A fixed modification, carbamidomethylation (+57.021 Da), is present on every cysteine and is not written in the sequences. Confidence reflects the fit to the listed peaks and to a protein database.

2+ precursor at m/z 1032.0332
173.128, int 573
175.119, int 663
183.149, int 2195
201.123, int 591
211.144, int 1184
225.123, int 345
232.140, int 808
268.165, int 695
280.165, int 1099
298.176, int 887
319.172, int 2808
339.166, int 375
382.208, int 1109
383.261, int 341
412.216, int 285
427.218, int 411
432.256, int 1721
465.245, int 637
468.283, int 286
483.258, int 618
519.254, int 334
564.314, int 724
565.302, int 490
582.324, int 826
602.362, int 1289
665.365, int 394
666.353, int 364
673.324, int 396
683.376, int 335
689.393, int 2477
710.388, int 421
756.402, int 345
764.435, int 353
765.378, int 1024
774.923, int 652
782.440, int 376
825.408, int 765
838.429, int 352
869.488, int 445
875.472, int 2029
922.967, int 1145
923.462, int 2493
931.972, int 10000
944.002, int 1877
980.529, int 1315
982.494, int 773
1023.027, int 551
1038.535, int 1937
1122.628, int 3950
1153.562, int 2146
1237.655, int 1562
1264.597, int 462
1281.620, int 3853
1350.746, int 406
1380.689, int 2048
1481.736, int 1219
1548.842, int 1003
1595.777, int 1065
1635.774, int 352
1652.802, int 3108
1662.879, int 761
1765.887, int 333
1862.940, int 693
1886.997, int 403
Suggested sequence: VTPIGNTVQDYWSGLISGR - 99%
PTMs: none | Elemental formula: C92H143N25O29 | Precursor error: +1.7 ppm | Explained intensity: 75% | Specificity: one end was not made by the enzyme
Peak labels:
mz,ion
931.972,y(17)^2+
1281.620,y(11)
1652.802,y(15)
319.172,y(3)
923.462,y(17)-NH3^2+
689.393,y(7)
183.149,internal-PI-CO
1153.562,y(10)
1380.689,y(12)
875.472,y(8)
1038.535,y(9)
432.256,y(4)
602.362,y(6)
1481.736,y(13)
211.144,internal-PI
922.967,y(17)-H2O^2+
382.208,internal-PIGN
280.165,b(3)-H2O
1595.777,y(14)
298.176,b(3)
582.324,b(6)
232.140,y(2)
982.494,y(18)^2+
564.314,b(6)-H2O
268.165,internal-PIG
1862.940,y(17)
175.119,y(1)
483.258,internal-PIGNT
201.123,b(2)
173.128,a(2)
1023.027,parent-H2O^2+
565.302,b(6)-NH3
1264.597,y(11)-NH3
665.365,b(7)-H2O
782.440,b(8)
764.435,b(8)-H2O
1635.774,y(15)-NH3
683.376,b(7)
1765.887,y(16)
468.283,b(5)

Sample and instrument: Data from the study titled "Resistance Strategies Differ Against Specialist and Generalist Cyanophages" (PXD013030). Sample conditions: organism: Synechococcus; treatment: uninfected. The proteins underwent trypsin digestion. For these measurements the instrument was Q Exactive and fragmentation was done by HCD.